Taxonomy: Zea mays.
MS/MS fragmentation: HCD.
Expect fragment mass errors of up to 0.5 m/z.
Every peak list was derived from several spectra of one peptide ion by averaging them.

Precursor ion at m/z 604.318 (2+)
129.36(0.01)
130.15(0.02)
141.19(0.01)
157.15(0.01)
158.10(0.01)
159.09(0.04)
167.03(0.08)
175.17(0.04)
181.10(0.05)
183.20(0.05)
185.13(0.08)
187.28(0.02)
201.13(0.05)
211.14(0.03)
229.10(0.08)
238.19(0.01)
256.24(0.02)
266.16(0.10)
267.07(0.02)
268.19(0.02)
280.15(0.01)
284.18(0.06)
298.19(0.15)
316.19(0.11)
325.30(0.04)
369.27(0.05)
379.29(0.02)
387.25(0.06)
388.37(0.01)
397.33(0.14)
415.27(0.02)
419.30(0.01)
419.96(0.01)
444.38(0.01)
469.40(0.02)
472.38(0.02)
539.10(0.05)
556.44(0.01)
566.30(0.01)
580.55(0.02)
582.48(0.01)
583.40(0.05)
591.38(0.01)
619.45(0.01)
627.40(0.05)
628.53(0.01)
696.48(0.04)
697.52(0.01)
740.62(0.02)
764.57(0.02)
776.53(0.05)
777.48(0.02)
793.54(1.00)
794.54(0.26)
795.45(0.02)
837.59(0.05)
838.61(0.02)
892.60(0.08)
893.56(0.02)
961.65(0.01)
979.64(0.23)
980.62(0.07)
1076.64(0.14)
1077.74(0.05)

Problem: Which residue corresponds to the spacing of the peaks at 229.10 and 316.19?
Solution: A difference of 87.09 is observed; it matches serine (S), residue mass 87.03.

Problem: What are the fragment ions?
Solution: 175.17 (y1) | 201.13 (a2) | 211.14 (b2-H2O) | 229.10 (b2) | 298.19 (b3-H2O) | 316.19 (b3) | 387.25 (a4) | 397.33 (b4-H2O or y6²⁺) | 415.27 (b4) | 539.10 (y9²⁺) | 583.40 (y4) | 696.48 (y5) | 697.52 (y5 13C) | 776.53 (y6-NH3) | 777.48 (y6-NH3 13C) | 793.54 (y6) | 794.54 (y6 13C) | 892.60 (y7) | 893.56 (y7 13C) | 979.64 (y8) | 980.62 (y8 13C) | 1076.64 (y9) | 1077.74 (y9 13C)

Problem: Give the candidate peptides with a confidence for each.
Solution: MPSVPLNFFR - near certain, 99%

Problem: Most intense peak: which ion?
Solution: The ion y6 gives the peak at m/z 793.54; it corresponds to the last 6 residues (PLNFFR), charge 1+.

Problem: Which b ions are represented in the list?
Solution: b2, b3 and b4.

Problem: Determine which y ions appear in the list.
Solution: y1, y4, y5, y6, y7, y8 and y9.

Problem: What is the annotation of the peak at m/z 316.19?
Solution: The peak at m/z 316.19 is assigned to b3, which represents the first 3 residues (MPS), charge 1+.